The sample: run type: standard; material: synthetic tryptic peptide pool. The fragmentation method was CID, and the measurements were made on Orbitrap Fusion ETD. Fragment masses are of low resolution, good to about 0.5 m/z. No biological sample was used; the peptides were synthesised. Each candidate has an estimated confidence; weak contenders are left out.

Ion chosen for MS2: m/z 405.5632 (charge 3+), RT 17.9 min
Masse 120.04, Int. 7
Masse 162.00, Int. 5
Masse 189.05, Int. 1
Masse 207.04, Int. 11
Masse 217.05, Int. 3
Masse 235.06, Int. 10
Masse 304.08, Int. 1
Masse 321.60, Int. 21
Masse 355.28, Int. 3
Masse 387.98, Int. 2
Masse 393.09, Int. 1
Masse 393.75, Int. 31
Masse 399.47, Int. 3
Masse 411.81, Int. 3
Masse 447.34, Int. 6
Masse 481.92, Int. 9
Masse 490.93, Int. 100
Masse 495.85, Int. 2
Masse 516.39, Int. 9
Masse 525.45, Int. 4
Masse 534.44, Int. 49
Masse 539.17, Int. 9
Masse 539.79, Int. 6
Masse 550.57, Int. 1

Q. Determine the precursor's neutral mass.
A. The calculation (m/z − 1.00728) × 3 returns 1213.668 Da.

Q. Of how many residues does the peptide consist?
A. Residues: 10.

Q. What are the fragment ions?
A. 490.93 y8++, 534.44 y9++, 207.04 a2, 235.06 b2, 481.92 y8-H2O++, 447.34 y7++, 525.45 y9-H2O++, 411.81 y6++, 217.05 b2-H2O, 355.28 y5++

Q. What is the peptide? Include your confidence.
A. FSSALIRHQR
Posterior probability: 99%

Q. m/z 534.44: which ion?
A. Assignment for m/z 534.44: y9++, i.e. the last 9 residues (SSALIRHQR), charge 2+.